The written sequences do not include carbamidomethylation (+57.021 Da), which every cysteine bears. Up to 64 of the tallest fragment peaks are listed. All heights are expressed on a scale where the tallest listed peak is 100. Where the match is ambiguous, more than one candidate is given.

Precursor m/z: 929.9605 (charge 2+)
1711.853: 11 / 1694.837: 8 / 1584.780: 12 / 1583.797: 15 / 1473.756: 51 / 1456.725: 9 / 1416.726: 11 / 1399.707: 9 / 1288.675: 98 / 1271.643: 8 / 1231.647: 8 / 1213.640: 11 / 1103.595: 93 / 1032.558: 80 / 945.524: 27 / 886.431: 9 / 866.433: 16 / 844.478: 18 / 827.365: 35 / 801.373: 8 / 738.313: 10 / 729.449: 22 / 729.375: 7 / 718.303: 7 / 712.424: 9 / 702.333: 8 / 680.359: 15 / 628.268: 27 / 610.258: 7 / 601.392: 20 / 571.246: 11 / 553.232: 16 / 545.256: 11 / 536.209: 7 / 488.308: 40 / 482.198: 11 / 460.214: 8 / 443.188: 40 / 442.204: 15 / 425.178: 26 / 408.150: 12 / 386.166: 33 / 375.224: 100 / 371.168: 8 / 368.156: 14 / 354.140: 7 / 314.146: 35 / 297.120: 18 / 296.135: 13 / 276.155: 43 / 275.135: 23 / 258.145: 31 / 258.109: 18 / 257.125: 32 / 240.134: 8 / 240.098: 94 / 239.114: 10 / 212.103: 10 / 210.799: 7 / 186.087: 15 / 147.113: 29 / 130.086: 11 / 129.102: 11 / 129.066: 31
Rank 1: (ac)-SQQGQGQASTDQLIVEK [0.99]
Precursor mass error: -0.2 ppm
Cleavages seen: 15 of 16
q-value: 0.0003
Protein match: NADH dehydrogenase (NCAV_0266, A0A2K5AP93)
Peaks accounted for:
129.10: y1-18
130.09: y1-17
147.11: y1
186.09: int(QG)
240.10: b2-18
257.13: int(QQ)
258.11: b2
258.15: y2-18
276.16: y2
314.15: int(QQG)
368.16: b3-18
371.17: int(QGQG)
375.22: y3
386.17: b3
425.18: b4-18
442.20: int(QQGQ)
443.19: b4
488.31: y4
553.23: b5-18
571.25: b5
601.39: y5
610.26: b6-18
628.27: b6
712.42: y6-17
729.45: y6
738.31: b7-18
827.37: b8
844.48: y7
945.52: y8
1032.56: y9
1103.60: y10
1213.64: y11-18
1231.65: y11
1271.64: y12-17
1288.68: y12
1399.71: y13-17
1416.73: y13
1456.73: y14-17
1473.76: y14
1584.78: y15-17
1711.85: y16-18

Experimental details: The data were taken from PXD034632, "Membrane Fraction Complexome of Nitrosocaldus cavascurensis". Organism of origin: Candidatus Nitrosocaldus cavascurensis. Proteins were cut into peptides with trypsin. For these measurements the instrument was Q Exactive HF. Note that fragments of known charge are reported as if singly charged.